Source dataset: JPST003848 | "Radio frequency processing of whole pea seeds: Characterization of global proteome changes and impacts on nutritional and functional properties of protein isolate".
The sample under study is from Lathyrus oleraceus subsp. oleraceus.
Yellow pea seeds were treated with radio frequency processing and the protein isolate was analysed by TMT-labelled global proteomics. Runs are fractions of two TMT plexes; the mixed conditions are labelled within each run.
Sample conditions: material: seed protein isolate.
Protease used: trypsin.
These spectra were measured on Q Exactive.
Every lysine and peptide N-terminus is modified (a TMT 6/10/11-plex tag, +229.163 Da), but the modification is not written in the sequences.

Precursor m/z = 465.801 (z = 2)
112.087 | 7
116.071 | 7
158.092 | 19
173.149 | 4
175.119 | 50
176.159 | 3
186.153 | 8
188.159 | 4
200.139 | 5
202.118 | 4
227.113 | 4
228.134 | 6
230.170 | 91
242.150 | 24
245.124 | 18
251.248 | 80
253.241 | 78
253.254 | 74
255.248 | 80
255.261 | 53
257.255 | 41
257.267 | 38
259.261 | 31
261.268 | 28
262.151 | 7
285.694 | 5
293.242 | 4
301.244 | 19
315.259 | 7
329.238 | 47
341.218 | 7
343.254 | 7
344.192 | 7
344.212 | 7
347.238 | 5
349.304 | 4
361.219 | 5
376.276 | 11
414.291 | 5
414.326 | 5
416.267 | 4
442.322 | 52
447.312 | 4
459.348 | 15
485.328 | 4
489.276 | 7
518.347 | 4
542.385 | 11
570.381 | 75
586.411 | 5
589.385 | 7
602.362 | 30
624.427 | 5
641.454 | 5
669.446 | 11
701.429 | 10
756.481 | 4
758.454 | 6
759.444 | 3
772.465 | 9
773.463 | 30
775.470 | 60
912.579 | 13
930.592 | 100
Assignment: VIAGVSR (confidence 98%)
Monoisotopic mass: 929.5861 Da; Cleavages seen: 5 of 6; From protein: Uncharacterized protein (KIW84_057965, A0A9D4X7L3); Organism: Pisum sativum; Order not fixed by the main ion series: A3-G4
Marked peaks: 112.09 = imm. R-NH3 | 158.09 = y(1)-NH3 | 175.12 = y(1) | 228.13 = int(AGV) | 230.17 = intact tag | 242.15 = int(IAG) | 245.12 = y(2)-NH3 | 262.15 = y(2) | 301.24 = a(1) | 329.24 = b(1) | 341.22 = int(IAGV) | 344.19 = y(3)-NH3 | 361.22 = y(3) | 414.33 = a(2) | 442.32 = b(2) | 489.28 = y(5) | 542.39 = a(4) | 570.38 = b(4) | 602.36 = y(6) | 641.45 = a(5) | 669.45 = b(5) | 756.48 = b(6) | 930.59 = prec